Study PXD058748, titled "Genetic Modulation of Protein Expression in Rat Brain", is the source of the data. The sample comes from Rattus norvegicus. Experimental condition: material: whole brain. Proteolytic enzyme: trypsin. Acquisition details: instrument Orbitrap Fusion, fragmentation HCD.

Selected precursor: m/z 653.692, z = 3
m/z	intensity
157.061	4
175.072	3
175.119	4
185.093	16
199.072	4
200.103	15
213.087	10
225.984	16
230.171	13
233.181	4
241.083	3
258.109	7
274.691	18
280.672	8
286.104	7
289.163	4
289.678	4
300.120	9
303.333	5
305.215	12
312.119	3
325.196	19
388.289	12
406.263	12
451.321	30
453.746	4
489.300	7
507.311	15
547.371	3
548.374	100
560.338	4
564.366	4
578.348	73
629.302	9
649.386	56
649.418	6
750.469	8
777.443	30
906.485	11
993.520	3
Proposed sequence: [TMTpro]-TTAAQESSETTPK[TMTpro]
Confidence in the match: high, 99%
Could also be: none close
Modifications: a TMTpro tag on the N-terminus and a TMTpro tag on K13
Elemental formula: C70[13C]14H141N17[15N]4O31
Theoretical neutral mass: 1958.0453 Da
Explained intensity: 72%
Protein: Gamma-aminobutyric acid receptor subunit alpha-4 (Gabra4, P28471)
Residues the ladder does not order: S8-E9
Assignments:
- y2, 548.374
- b3, 578.348
- b4, 649.386
- y1, 451.321
- b5, 777.443
- y2²⁺, 274.691
- b2, 507.311
- internal-AQ, 200.103
- intact tag, 305.215
- b1, 406.263
- b6, 906.485
- y4, 750.469
- b2-H2O, 489.300
- internal-QE, 258.109
- y3, 649.418
- b3-H2O, 560.338
- internal-SS-H2O, 157.061
- internal-SS, 175.072
- b7, 993.520